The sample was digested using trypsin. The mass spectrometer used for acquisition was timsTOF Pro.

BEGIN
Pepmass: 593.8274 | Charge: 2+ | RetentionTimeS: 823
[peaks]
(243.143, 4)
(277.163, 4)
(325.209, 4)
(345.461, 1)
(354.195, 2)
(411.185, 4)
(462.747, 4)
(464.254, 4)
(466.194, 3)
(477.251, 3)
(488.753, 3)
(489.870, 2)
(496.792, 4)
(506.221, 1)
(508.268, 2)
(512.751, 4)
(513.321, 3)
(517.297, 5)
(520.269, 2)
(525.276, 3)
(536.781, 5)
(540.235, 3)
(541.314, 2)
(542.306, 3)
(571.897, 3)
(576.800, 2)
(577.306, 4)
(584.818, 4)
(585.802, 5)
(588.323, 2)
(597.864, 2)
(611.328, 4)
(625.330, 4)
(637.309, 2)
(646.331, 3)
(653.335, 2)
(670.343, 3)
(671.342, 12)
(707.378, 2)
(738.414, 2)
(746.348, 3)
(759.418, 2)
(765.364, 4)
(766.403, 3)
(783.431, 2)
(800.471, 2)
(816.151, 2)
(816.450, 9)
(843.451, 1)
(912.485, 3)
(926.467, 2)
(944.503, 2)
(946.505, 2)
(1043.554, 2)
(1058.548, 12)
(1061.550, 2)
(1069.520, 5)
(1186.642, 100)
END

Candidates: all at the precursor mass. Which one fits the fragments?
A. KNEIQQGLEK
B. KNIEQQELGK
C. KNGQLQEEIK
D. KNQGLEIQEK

D fits best. Matched b and y ions: 3 for A, 3 for B, 6 for C and 10 for D.

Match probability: 99%
What each peak is: 243.143 b2, 517.297 y4, 541.314 b5, 584.818 parent-H2O 2+, 646.331 y5, 653.335 b6-NH3, 670.343 b6, 759.418 y6, 766.403 b7-NH3, 783.431 b7, 816.450 y7, 944.503 y8, 1058.548 y9, 1186.642 parent